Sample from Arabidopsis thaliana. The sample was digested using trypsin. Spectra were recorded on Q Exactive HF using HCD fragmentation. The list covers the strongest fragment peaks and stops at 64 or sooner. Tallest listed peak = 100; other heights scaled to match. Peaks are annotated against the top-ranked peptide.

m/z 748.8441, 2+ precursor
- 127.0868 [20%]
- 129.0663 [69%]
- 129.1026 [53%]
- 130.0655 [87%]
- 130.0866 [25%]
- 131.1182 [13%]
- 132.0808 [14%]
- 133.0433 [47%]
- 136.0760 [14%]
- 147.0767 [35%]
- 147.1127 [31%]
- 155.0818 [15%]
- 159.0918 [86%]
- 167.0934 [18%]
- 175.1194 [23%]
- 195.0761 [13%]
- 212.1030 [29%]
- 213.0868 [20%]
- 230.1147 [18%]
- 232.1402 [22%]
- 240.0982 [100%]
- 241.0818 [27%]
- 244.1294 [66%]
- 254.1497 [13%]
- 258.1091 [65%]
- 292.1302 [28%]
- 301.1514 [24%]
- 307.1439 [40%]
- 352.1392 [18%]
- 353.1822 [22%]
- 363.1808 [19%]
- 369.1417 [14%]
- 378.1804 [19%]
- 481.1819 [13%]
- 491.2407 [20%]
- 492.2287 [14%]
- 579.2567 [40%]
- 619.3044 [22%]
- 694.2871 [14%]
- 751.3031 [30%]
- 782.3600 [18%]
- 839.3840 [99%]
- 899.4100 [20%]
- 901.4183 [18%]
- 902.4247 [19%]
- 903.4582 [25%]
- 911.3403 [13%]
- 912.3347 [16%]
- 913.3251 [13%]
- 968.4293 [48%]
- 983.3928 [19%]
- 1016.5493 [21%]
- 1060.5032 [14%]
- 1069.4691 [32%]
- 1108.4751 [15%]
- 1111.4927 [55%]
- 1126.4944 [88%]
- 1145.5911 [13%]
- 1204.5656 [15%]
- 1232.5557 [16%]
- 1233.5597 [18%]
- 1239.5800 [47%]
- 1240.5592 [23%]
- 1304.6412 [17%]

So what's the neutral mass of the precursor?
1495.674 Da, the result of (m/z minus 1.00728) times 2.

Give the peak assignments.
y1	175.1194
y2	232.1402
y3	363.1808
y4	491.2407
y5	619.3044
y6	782.3600
y7	839.3840
y8	968.4293
y9	1069.4691
y10	1126.4944
y11	1239.5800
b2	258.1091
y10-H2O	1108.4751
b2-H2O	240.0982
b2-NH3	241.0818
b3-H2O	353.1822
a2	230.1147
Imm-Y	136.0760

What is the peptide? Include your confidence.
EQLGTEGYQQMGR [99%]